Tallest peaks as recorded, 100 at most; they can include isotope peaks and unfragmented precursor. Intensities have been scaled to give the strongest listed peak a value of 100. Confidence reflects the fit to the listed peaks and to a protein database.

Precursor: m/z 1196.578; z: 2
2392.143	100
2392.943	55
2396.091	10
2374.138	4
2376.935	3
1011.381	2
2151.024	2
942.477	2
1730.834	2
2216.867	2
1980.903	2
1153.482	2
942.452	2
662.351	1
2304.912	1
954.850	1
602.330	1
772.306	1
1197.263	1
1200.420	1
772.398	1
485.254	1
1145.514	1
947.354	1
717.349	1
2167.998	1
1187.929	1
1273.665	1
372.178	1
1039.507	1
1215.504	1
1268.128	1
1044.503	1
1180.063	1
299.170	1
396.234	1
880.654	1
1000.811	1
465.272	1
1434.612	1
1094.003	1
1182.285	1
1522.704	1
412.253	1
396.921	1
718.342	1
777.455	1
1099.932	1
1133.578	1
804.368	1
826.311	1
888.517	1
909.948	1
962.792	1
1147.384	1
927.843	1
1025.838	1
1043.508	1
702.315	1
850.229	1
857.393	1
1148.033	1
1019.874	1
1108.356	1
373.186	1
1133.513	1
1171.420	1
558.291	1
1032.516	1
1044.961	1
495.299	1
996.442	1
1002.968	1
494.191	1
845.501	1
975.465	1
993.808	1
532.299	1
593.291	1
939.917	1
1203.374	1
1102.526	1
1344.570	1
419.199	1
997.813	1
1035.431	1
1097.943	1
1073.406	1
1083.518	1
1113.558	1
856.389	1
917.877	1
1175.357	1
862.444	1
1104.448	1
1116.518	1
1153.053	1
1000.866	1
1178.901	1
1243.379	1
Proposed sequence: QIGIYSPNGQQYTPQDREQVA
Probability correct: 90%
Molecular formula: C103H158N30O36; Theoretical neutral mass: 2391.1455 Da; Matched intensity: 6%; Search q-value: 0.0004; Protein match: Pyruvate dehydrogenase E1 component (aceE, P0AFG9); Protein's organism: Escherichia coli; Neutral mass: 2391.141 Da
Annotated peaks: 299.17 = b3; 412.25 = b4; 558.29 = b5-17; 602.33 = y5; 662.35 = b6; 717.35 = y6; 857.39 = y15-17^2+; 942.45 = y8; 1043.51 = y9; 1094.00 = b19-17^2+; 1102.53 = b19^2+; 1730.83 = y15; 1980.90 = y17; 2151.02 = y19

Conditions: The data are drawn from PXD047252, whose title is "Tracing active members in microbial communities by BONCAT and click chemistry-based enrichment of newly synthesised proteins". Organisms in this study: Saccharomyces cerevisiae and Escherichia coli str. K-12 substr. W3110. Recorded for this sample: extract: newly synthesised protein eluate (amino acid-blocked streptavidin beads). Cleavage enzyme: trypsin. Data acquired on Bruker Daltonics timsTOF series.